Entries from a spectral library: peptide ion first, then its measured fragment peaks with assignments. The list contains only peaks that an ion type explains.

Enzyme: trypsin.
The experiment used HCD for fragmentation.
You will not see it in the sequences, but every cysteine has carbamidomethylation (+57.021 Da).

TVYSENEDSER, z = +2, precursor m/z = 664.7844
136.076 (395) <immonium Y>
173.129 (1000) <a2>
175.119 (109) <y1>
201.123 (379) <b2>
391.192 (134) <y3>
749.294 (116) <y6>
878.346 (144) <y7>
965.373 (524) <y8>
1128.448 (948) <y9>
Probability: 0.99

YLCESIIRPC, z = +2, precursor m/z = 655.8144
133.043 (217) <immonium C(cam)>
136.076 (1000) <immonium Y>
249.159 (551) <a2>
276.101 (256) <y2>
277.153 (166) <b2>
432.203 (165) <y3>
545.284 (226) <y4>
658.368 (121) <y5>
745.401 (526) <y6>
874.445 (382) <y7>
1034.475 (687) <y8>
Probability: 0.99